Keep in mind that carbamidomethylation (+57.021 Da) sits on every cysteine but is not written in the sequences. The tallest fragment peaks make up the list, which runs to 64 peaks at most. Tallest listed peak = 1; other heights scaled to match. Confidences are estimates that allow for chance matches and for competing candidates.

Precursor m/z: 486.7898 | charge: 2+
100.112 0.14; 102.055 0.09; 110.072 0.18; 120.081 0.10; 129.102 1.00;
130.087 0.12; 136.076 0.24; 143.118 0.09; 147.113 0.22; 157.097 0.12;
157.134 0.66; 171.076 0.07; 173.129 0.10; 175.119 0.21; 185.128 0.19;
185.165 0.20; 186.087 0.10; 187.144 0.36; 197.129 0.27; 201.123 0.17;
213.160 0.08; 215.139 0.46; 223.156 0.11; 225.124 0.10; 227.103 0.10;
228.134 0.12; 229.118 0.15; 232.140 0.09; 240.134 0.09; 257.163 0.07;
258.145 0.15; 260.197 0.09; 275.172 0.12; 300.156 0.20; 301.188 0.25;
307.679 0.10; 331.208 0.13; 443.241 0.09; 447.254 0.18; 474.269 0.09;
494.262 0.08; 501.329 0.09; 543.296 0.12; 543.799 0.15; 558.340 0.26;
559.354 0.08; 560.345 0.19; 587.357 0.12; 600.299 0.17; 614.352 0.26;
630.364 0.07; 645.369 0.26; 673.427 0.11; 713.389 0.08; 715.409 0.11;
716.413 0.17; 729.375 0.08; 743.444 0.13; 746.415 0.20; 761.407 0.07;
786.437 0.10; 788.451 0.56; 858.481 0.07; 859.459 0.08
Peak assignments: 147.113 -> y1 | 275.172 -> y2 | 447.254 -> y4 | 560.345 -> y5 | 673.427 -> y6 | 788.451 -> y7 | 185.128 -> b2 | 300.156 -> b3 | 129.102 -> y1-H2O | 130.087 -> y1-NH3 | 257.163 -> y2-H2O | 258.145 -> y2-NH3 | 157.134 -> a2
Ranking:
#1 AIDIITAQK (prob. 99%)
PTMs: none | Chemical formula: C43H77N11O14 | Mass error: -0.1 ppm | Cleavages seen: 6 of 8 | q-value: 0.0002 | Protein: N-acetyl-D-glucosamine kinase (nagK, Q9KRV2) | Residues: 208-216 | Species: Vibrio cholerae | Residues the ladder does not order: A1-I2, T6-A7

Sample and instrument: Species sampled: Vibrio cholerae O1 biovar El Tor str. N16961. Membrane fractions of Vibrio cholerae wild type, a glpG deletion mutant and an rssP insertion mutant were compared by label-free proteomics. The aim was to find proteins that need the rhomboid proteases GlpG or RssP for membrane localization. Experimental condition: strain: N16961; material: membrane fraction; fraction: gel band 10. Peptides were produced with trypsin as the protease. The experiment used Orbitrap Fusion Lumos as its mass spectrometer.